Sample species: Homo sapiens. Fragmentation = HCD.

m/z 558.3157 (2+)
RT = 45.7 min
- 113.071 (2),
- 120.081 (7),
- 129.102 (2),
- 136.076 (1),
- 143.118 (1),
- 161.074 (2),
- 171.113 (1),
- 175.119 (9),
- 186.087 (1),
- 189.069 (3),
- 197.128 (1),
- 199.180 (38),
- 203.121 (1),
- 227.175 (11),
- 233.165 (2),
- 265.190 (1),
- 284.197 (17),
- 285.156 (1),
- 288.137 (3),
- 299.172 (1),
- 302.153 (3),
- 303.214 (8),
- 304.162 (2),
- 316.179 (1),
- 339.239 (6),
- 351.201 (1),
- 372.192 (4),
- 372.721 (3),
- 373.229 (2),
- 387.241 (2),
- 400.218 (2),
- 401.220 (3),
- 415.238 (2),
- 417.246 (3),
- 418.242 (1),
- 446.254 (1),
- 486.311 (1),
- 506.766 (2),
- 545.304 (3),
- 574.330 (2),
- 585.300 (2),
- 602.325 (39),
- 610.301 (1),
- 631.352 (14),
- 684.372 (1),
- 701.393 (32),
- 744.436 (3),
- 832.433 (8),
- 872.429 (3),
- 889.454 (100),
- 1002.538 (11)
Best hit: LLGMVGQLER 99%
Mods: none
Molecular formula: C48H86N14O14S
Precursor error: -0.0 ppm
Share of listed intensity explained: 82%
Protein: Patatin-like phospholipase domain-containing protein 5 (PNPLA5, Q7Z6Z6)
Residues: 71-80
Measured neutral mass: 1114.617 Da
Order not fixed by the main ion series: none
Fragment ions: {"int(LG-28)": 143.118, "int(GM-28)": 161.074, "int(LG)": 171.113, "y(1)": 175.119, "int(GQ)": 186.087, "int(GM)": 189.069, "a(2)": 199.180, "b(2)": 227.175, "b(3)": 284.197, "int(VGQ)": 285.156, "int(GMV)": 288.137, "int(GQL)": 299.172, "int(LGM)": 302.153, "y(2)": 304.162, "y(6)^2": 351.201, "a(4)": 387.241, "y(3)-17": 400.218, "int(LGMV)": 401.220, "b(4)": 415.238, "y(3)": 417.246, "y(4)": 545.304, "y(5)-17": 585.300, "y(5)": 602.325, "y(6)-17": 684.372, "y(6)": 701.393, "y(7)": 832.433, "y(8)-17": 872.429, "y(8)": 889.454, "y(9)": 1002.538}